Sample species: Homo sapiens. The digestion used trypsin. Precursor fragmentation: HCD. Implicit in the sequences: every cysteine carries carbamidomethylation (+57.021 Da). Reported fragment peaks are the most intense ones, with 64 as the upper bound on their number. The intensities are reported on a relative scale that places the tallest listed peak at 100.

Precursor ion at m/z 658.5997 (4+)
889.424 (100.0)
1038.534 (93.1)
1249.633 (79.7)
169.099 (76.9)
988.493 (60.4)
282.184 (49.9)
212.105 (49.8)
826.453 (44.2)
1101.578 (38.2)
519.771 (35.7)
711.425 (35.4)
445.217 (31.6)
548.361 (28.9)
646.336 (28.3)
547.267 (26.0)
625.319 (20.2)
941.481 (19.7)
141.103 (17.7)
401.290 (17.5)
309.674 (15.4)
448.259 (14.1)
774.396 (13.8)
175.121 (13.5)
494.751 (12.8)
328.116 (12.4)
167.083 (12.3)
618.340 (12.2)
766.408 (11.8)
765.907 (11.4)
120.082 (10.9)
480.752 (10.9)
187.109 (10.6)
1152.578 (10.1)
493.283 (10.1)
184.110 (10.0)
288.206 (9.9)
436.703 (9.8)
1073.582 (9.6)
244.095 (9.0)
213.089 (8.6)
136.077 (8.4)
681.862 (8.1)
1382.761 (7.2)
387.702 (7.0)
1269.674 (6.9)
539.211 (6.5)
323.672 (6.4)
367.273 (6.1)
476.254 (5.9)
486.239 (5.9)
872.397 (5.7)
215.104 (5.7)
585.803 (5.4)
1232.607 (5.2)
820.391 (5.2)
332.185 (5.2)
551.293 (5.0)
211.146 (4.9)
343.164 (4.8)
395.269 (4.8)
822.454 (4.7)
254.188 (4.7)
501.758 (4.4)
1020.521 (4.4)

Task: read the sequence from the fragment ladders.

Precursor neutral mass is 2630.370 Da (m/z 658.5997, charge state 4+).

y series, read from the C-terminus, beginning at water plus a proton (19.018):
y1 175.121: +156.103 = R
y2 288.206: +113.085 = L/I
y3 401.290: +113.084 = L/I
y4 548.361: +147.071 = F
y5 711.425: +163.064 = Y
y6 826.453: +115.028 = D
y7 941.481: +115.028 = D
y8 1038.534: +97.053 = P
y9 1152.578: +114.044 = N
y10 1249.633: +97.055 = P
Beyond the last y ion, up to the whole peptide (MH+): 1381.74 = an unassigned stretch

In the b series, reading runs from the N-terminus and begins at a proton (1.007):
b? 547.267: +546.260 = an unassigned stretch
b? 646.336: +99.069 = V
b? 774.396: +128.060 = Q
b? 889.424: +115.028 = D
b? 988.493: +99.069 = V
b? 1101.578: +113.085 = L/I
b? 1269.674: +168.096 = a gap, perhaps A + P
b? 1382.761: +113.087 = L/I

Sequence with mass gaps: (546.260 Da)VQDVL(168.096 Da)LPNPDDYFLLR. L is written for L/I.

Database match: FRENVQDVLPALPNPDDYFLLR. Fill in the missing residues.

The gap of 546.260 is FREN, calculated 546.255.
The gap of 168.096 is PA, calculated 168.090.
The peptide's calculated mass is 2630.349 Da.

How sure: 99%
Fragment matches:
175.121: y1
288.206: y2
401.290: y3
548.361: y4
711.425: y5
826.453: y6
941.481: y7
1038.534: y8
519.771: y8²⁺
1152.578: y9
1249.633: y10
625.319: y10²⁺
681.862: y11²⁺
765.907: y13²⁺
822.454: y14²⁺
547.267: b4
646.336: b5
323.672: b5²⁺
774.396: b6
387.702: b6²⁺
889.424: b7
445.217: b7²⁺
988.493: b8
494.751: b8²⁺
1101.578: b9
551.293: b9²⁺
1269.674: b11
1382.761: b12
1020.521: y8-H2O
1232.607: y10-NH3
872.397: b7-NH3
436.703: b7-NH3²⁺
486.239: b8-NH3²⁺
618.340: a5
1073.582: a9
141.103: internal PA-CO
169.099: internal PA
184.110: internal PN-CO
187.109: internal DV-CO
211.146: internal LP
212.105: internal PN
213.089: internal PD
215.104: internal DV
244.095: internal EN
282.184: internal LPA
328.116: internal PDD
343.164: internal ENV
395.269: internal LPAL
493.283: internal PALPN
539.211: internal PNPDD
120.082: imm F
136.077: imm Y
766.408: y13²⁺ M+1